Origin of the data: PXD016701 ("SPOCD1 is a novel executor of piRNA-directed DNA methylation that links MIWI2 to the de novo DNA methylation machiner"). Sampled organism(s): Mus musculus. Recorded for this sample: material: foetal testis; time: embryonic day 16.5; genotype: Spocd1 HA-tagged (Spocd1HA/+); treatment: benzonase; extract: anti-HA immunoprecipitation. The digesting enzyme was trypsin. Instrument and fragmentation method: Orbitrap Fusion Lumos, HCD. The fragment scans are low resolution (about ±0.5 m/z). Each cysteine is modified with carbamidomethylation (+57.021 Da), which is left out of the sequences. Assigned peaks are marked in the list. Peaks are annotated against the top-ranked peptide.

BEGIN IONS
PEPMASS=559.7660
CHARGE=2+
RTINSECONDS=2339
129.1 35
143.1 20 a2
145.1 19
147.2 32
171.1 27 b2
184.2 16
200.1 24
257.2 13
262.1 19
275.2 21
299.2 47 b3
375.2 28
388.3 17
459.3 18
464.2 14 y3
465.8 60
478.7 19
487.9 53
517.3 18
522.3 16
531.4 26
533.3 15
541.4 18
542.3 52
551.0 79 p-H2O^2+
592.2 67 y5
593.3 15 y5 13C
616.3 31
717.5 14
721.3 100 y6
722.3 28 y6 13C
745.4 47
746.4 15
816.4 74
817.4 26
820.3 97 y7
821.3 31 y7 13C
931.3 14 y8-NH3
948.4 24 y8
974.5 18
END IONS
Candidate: VAQVEGACER 99%
Modifications: only the fixed ones; Formula: C44H75N15O17S; Mass error: -1.0 ppm; Matched intensity: 43%; Protein's organism: Mus musculus; Precursor neutral mass: 1117.517 Da; Residues whose order the peaks leave open: V1-A2, G6-A7, C8-R10